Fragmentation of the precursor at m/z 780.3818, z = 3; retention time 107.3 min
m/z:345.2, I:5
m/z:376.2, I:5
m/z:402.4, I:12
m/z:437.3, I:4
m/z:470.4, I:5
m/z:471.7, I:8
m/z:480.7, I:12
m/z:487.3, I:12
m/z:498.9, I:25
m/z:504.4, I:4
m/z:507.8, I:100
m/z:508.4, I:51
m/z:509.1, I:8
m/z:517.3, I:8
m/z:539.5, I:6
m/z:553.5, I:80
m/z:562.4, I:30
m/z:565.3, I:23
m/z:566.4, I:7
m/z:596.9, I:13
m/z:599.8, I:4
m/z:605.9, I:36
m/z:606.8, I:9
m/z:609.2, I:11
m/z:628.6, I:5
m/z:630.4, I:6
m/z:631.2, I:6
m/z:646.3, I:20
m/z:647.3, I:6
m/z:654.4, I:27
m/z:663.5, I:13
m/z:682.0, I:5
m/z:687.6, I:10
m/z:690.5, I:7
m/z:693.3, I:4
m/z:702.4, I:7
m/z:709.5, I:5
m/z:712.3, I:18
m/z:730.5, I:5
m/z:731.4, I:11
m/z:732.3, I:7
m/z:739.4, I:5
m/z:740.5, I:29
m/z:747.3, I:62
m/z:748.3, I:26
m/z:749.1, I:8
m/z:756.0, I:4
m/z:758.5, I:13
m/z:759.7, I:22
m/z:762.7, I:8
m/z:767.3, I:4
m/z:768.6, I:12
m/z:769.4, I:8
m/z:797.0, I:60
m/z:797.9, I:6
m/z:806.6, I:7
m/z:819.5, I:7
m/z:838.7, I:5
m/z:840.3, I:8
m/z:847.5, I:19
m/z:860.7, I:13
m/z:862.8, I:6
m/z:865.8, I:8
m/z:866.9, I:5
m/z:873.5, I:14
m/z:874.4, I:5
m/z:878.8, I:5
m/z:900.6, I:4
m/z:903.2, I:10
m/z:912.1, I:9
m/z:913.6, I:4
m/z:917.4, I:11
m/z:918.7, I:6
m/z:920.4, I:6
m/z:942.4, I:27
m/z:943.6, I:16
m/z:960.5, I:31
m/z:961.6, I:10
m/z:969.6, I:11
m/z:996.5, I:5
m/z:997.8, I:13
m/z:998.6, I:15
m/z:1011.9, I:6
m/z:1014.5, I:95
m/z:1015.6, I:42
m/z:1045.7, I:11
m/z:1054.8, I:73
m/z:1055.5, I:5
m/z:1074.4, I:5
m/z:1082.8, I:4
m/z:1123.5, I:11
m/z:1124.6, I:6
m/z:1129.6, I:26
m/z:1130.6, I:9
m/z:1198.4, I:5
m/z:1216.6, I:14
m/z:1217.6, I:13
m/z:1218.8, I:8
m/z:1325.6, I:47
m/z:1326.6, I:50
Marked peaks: 345.2 -> y3 +LGR | 402.4 -> y4 +G | 517.3 -> y5 +D | 646.3 -> y6 +E | 747.3 -> y7 +T | 917.4 -> y9 +GL | 1014.5 -> y10 +P | 507.8 -> y10++ | 1129.6 -> y11 +D | 565.3 -> y11++ | 1216.6 -> y12 +S | 609.2 -> y12++ | 690.5 -> y13++ +Y | 487.3 -> b2 +(tmt)-WA | 758.5 -> b5 +SLA | 873.5 -> b6 +D | 960.5 -> b7 +S | 1123.5 -> b8 +Y | 605.9 -> b9++ +S | 1325.6 -> b10 +D | 663.5 -> b10++ | 797.0 -> b13++ +PGL | 847.5 -> b14++ +T | 912.1 -> b15++ +E | 969.6 -> b16++ +D | 1054.8 -> b18++ +GL | 996.5 -> y10-H2O | 498.9 -> y10-H2O++ | 942.4 -> b7-H2O | 654.4 -> b10-H2O++ | 731.4 -> b12-H2O++ | 1045.7 -> b18-H2O++ | 740.5 -> b12++ or b5-H2O | 647.3 -> y6 isotope | 748.3 -> y7 isotope | 943.6 -> b7-H2O isotope | 961.6 -> b7 isotope | 1015.6 -> y10 isotope | 1124.6 -> b8 isotope | 1130.6 -> y11 isotope | 1217.6 -> y12 isotope
Leading candidate: (tmt)-WASLADSYSDPGLTEDGLGR - 0.99
Modifications: a TMT 6/10/11-plex tag on the N-terminus
Elemental formula: C99[13C]4H156N25[15N]O36
Calculated monoisotopic mass: 2338.1280 Da
Mass error: -1.9 ppm
Share of listed intensity explained: 62%
Bonds covered: 14 of 19
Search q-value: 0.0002
Source protein: Centrosomal protein of 170 kDa protein B (CEP170B, Q9Y4F5)
Observed mass: 2338.124 Da
Residues the ladder does not order: W1-A2, S3-A5, G12-L13, G19-R20

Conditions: Species sampled: Homo sapiens. Experimental condition: fraction: 2. The proteins were cleaved with trypsin. Fragmentation by CID; spectra measured on Orbitrap Fusion Lumos. Low-resolution MS/MS; allow 0.5 m/z on fragment masses.